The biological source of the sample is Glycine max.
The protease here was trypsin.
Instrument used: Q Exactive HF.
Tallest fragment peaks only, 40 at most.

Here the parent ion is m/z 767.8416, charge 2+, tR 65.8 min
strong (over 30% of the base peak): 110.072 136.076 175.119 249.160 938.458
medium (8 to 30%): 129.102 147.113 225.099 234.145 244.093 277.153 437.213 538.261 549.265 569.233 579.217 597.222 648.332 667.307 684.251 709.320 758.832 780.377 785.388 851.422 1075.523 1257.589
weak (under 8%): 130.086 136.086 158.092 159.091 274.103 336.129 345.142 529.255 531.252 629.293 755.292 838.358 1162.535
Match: AGDESHSALTEFDR
Estimated probability: 0.99
Modifications: none
Elemental formula: C63H95N19O26
Calculated monoisotopic mass: 1533.6696 Da
Precursor mass error: -0.6 ppm
Explained intensity: 49%
Observed mass: 1533.669 Da
Residues whose order the peaks leave open: A1-D3, T10-E11, F12-D13
Fragment ions: {"175.119": "y1", "437.213": "y3", "667.307": "y5", "780.377": "y6", "851.422": "y7", "938.458": "y8", "1075.523": "y9", "538.261": "y9^2", "1162.535": "y10", "244.093": "b3", "597.222": "b6", "684.251": "b7", "755.292": "b8", "158.092": "y1-NH3", "529.255": "y9-H2O^2", "579.217": "b6-H2O", "569.233": "a6", "758.832": "p-H2O^2", "225.099": "int(SH)", "110.072": "imm H"}
Probable co-eluting peptide: YLSGEAQHVEWSK (2+, m/z 767.37): y1 147.113, y2 234.145, b2 277.153, y4 549.265, y5 648.332, y6 785.388, y11 1257.589